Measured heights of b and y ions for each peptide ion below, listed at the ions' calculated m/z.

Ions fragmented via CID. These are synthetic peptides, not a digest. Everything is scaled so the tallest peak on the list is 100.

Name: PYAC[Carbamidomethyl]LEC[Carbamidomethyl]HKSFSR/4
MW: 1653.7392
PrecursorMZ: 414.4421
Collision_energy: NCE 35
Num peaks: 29
175.119 20 y1
248.629 4 y4++
254.473 4 y6+++
261.123 14 b2
262.151 18 y2
307.817 26 y7+++
312.677 10 y5++
332.160 10 b3
350.831 18 y8+++
381.206 42 y6++
387.172 28 b9+++
388.526 12 y9+++
409.219 66 y3
441.869 14 y10+++
461.222 100 y7++
465.548 46 y11+++
492.191 68 b4
494.216 8 b12+++
496.251 30 y4
516.207 66 b8++
519.903 66 y12+++
525.743 86 y8++
580.255 20 b9++
582.285 54 y9++
605.275 20 b5
624.346 6 y5
662.300 16 y10++
697.305 4 b11++
734.318 8 b6

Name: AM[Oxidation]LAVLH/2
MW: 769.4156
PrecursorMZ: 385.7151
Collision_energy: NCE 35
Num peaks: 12
156.077 6 y1
219.080 28 b2
220.137 2 y4++
269.161 6 y2
332.164 20 b3
350.197 15 y6++
368.229 11 y3
403.201 4 b4
439.266 38 y4
502.269 3 b5
552.350 100 y5
615.353 3 b6

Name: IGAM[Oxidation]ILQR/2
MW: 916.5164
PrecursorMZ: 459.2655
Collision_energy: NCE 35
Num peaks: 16
171.113 24 b2
175.119 59 y1
242.150 18 b3
303.178 65 y2
338.694 26 y5++
374.213 85 y6++
389.185 44 b4
402.723 78 y7++
416.262 97 y3
502.269 32 b5
529.346 72 y4
615.353 32 b6
676.381 40 y5
743.412 24 b7
747.418 31 y6
804.440 100 y7

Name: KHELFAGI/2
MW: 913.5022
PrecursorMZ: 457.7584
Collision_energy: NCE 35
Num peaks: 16
132.102 7 y1
189.123 44 y2
260.160 23 y3
266.161 19 b2
328.182 7 b5++
363.700 16 b6++
392.211 40 b7++
395.204 21 b3
407.229 47 y4
508.288 49 b4
520.313 37 y5
649.356 16 y6
655.356 60 b5
726.393 100 b6
783.415 60 b7
786.414 5 y7

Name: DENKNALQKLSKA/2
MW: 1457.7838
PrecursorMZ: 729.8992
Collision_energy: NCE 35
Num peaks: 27
218.150 6 y2
245.077 5 b2
305.182 15 y3
359.120 5 b3
418.266 11 y4
457.222 12 b8++
487.215 7 b4
521.270 2 b9++
546.361 26 y5
550.843 13 y10++
577.812 13 b10++
601.258 12 b5
607.864 42 y11++
621.328 19 b11++
672.295 50 b6
674.420 16 y6
685.375 100 b12++
785.379 12 b7
787.504 23 y7
858.541 27 y8
913.437 15 b8
972.584 54 y9
1041.532 19 b9
1100.679 7 y10
1154.616 33 b10
1214.722 3 y11
1241.648 21 b11

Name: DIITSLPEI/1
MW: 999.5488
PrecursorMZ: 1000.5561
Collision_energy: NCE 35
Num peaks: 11
342.202 5 b3
358.197 19 y3
443.250 8 b4
471.281 8 y4
530.282 10 b5
558.313 3 y5
643.366 100 b6
659.361 7 y6
740.419 2 b7
772.445 5 y7
869.461 8 b8

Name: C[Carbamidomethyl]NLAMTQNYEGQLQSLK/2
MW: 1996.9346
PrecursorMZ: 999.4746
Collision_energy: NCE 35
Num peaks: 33
347.229 16 y3
388.165 32 b3
459.202 40 b4
475.287 44 y4
533.282 8 y9++
588.372 40 y5
590.242 24 b5
654.333 8 y11++
691.290 20 b6
704.857 8 y12++
716.430 12 y6
770.377 8 y13++
773.452 64 y7
805.896 20 y14++
819.349 40 b7
862.438 44 y15++
902.494 64 y8
919.459 8 y16++
933.392 40 b8
1065.557 36 y9
1096.455 16 b9
1179.600 80 y10
1225.498 24 b10
1307.659 44 y11
1408.707 100 y12
1410.578 24 b12
1523.662 20 b13
1539.747 60 y13
1610.784 44 y14
1651.720 36 b14
1723.868 4 y15
1738.752 4 b15
1851.836 8 b16

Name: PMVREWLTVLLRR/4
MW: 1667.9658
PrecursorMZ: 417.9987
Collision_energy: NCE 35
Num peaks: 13
175.119 2 y1
229.101 2 b2
328.169 1 b3
379.256 6 y6++
400.200 3 b6++
435.798 2 y7++
444.304 1 y3
447.942 2 y10+++
480.965 65 y11+++
498.959 2 b12+++
524.645 100 y12+++
528.837 3 y8++
593.359 2 y9++

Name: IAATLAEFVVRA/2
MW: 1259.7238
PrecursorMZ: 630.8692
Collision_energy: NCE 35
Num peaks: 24
185.128 2 b2
246.156 9 y2
256.166 5 b3
345.224 9 y3
357.213 7 b4
360.706 1 y6++
444.293 9 y4
470.297 12 b5
503.290 5 y9++
538.809 10 y10++
541.334 22 b6
574.327 23 y11++
586.345 100 b11++
591.361 37 y5
670.377 5 b7
720.404 11 y6
791.441 26 y7
817.445 10 b8
904.525 7 y8
916.514 11 b9
1005.573 5 y9
1015.582 11 b10
1076.610 4 y10
1147.647 3 y11

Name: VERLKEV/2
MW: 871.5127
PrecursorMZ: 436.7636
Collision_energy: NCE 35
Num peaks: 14
229.118 35 b2
247.129 3 y2
313.703 6 b5++
322.708 12 y5++
375.224 5 y3
378.224 100 b6++
385.219 7 b3
387.229 97 y6++
488.308 3 y4
498.303 6 b4
626.398 53 b5
644.409 15 y5
755.441 10 b6
773.452 10 y6

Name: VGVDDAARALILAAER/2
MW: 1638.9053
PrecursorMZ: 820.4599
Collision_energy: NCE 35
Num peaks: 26
371.193 1 b4
375.199 2 y3
428.766 3 y8++
446.236 5 y4
484.762 2 b10++
506.817 2 y9++
541.304 2 b11++
542.335 5 y10++
559.320 11 y5
577.854 90 y11++
635.367 100 y12++
672.404 12 y6
692.881 6 y13++
742.415 4 y14++
770.926 3 y15++
784.395 7 b8
785.488 14 y7
855.432 3 b9
856.525 29 y8
968.516 8 b10
1081.600 13 b11
1194.684 10 b12
1265.721 9 b13
1336.758 7 b14
1465.801 24 b15
1483.823 3 y14

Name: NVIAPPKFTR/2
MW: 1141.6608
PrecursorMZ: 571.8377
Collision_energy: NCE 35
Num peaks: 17
175.119 2 y1
214.119 20 b2
324.695 2 y5++
327.203 36 b3
373.221 34 y6++
398.240 13 b4
408.740 13 y7++
423.235 3 y3
465.282 55 y8++
484.782 2 b9++
514.816 6 y9++
551.330 2 y4
648.383 6 y5
745.436 100 y6
816.473 55 y7
929.557 32 y8
968.556 2 b9